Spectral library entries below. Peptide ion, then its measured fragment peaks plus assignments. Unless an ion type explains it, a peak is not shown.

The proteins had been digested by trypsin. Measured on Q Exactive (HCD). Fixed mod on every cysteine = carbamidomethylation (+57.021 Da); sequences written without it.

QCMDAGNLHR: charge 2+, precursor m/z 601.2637
158.093	31	y1-NH3
175.119	100	y1
271.086	17	b2-H2O
272.071	39	b2-NH3
312.178	29	y2
425.262	15	y3
517.156	14	b4-H2O
592.262	33	parent-H2O++
596.332	39	y5
667.368	50	y6
782.386	24	y7
913.434	31	y8
Certainty: 0.99

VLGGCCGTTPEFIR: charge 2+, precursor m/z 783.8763
133.043	39	immonium C(cam)
175.119	61	y1
185.164	96	a2
213.159	38	b2
275.082	32	internal GGC
435.271	20	y3
661.368	100	y5
762.415	52	y6
863.456	29	y7
920.484	98	y8
1080.517	82	y9
1297.565	29	y11
1354.594	83	y12
Certainty: 0.99

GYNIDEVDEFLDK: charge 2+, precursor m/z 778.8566
120.081	8	immonium F
129.102	100	y1-H2O
130.086	15	y1-NH3
136.076	83	immonium Y
147.113	20	y1
193.096	24	a2
221.092	11	b2
244.129	7	y2-H2O
262.140	7	y2
335.135	10	b3
357.212	6	y3-H2O
375.222	6	y3
522.293	8	y4
651.330	5	y5
766.359	5	y6
865.428	4	y7
994.474	4	y8
1109.498	12	y9
Certainty: 0.99

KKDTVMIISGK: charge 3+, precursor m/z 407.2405
129.102	100	b2++
130.087	36	y1-NH3
147.113	49	y1
186.124	13	y2-H2O
187.107	6	y2-NH3
204.135	33	y2
291.167	71	y3
404.251	41	y4
517.334	18	y5
572.338	10	b5
631.345	7	y6-NH3
648.374	12	y6
703.385	6	b6
Certainty: 0.99

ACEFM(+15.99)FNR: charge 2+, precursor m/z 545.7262
120.081	79	immonium F
133.043	21	immonium C(cam)
158.092	25	y1-NH3
175.119	71	y1
204.080	24	a2
232.076	33	b2
272.135	15	y2-NH3
289.163	15	y2
361.117	10	b3
419.205	13	y3-NH3
436.231	44	y3
519.267	35	y4-CH4SO
583.267	25	y4
666.337	83	y5-CH4SO
730.335	40	y5
795.379	100	y6-CH4SO
859.375	37	y6
Certainty: 0.99